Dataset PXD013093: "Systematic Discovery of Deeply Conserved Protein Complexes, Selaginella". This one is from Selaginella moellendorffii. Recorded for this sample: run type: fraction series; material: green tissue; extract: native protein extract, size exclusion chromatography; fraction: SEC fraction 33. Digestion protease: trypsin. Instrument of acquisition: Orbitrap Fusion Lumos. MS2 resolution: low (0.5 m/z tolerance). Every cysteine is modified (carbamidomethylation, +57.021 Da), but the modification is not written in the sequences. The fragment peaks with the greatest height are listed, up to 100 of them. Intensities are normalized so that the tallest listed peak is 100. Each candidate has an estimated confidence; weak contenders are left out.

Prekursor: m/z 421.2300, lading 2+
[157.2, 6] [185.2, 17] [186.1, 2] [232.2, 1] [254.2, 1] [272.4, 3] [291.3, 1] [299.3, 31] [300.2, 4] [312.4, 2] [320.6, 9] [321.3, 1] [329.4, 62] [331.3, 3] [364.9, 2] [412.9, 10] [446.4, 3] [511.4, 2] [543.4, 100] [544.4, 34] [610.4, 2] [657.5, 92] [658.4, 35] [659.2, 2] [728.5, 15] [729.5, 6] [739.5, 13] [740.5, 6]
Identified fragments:
185.2  b2
232.2  y2
272.4  y5^2+
299.3  b3
329.4  y6^2+
331.3  y3
364.9  y7^2+
446.4  y4
511.4  b5
543.4  y5
544.4  y5 13C
610.4  b6
657.5  y6
658.4  y6 13C
728.5  y7
729.5  y7 13C
ID: IANPDVGR, probability 99%
PTMs: none
Formula: C35H60N12O12
Explained intensity: 87%
Bond coverage: 6 of 7
Stretches of unproven order: G7-R8